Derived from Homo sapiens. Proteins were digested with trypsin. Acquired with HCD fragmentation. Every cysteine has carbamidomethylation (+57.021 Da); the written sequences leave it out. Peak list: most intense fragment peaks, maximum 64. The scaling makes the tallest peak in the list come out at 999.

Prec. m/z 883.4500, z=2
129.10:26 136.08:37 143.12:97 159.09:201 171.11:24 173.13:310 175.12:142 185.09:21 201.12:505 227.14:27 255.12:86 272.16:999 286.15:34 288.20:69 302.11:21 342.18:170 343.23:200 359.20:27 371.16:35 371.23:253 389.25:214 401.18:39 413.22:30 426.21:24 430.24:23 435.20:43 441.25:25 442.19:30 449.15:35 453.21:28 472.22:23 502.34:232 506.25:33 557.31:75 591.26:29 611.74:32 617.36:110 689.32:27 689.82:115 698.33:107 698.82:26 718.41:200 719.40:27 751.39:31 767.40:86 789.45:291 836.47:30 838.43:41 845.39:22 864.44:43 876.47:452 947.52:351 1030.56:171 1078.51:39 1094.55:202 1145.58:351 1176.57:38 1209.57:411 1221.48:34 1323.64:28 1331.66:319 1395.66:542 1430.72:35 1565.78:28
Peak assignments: 175.12 -> y1 +R, 288.20 -> y2 +L, 389.25 -> y3 +T, 502.34 -> y4 +I, 617.36 -> y5 +D, 718.41 -> y6 +T, 789.45 -> y7 +A, 876.47 -> y8 +S, 947.52 -> y9 +A, 1094.55 -> y10 +M(ox), 1209.57 -> y11 +D, 1395.66 -> y12 +W, 698.33 -> y12 2+, 201.12 -> b2 +SI, 272.16 -> b3 +A, 371.23 -> b4 +V, 557.31 -> b5 +W, 1030.56 -> y10-CH4SO, 1145.58 -> y11-CH4SO, 1331.66 -> y12-CH4SO, 689.32 -> y12-H2O 2+, 689.82 -> y12-NH3 2+, 1430.72 -> y13-CH4SO, 173.13 -> a2, 343.23 -> a4, 143.12 -> internal AV-CO, 171.11 -> internal AV, 286.15 -> internal VW, 302.11 -> internal WD, 401.18 -> internal VWD, 449.15 -> internal WDM(ox), 472.22 -> internal AVWD, 159.09 -> immonium W
First choice: SIAVWDM(ox)ASATDITLR
Certainty: 90%
Formula: C76H124N20O26S
Theoretical neutral mass: 1764.8716 Da
Explained intensity: 86%
Bonds covered: 14 of 15
Measured neutral mass: 1764.885 Da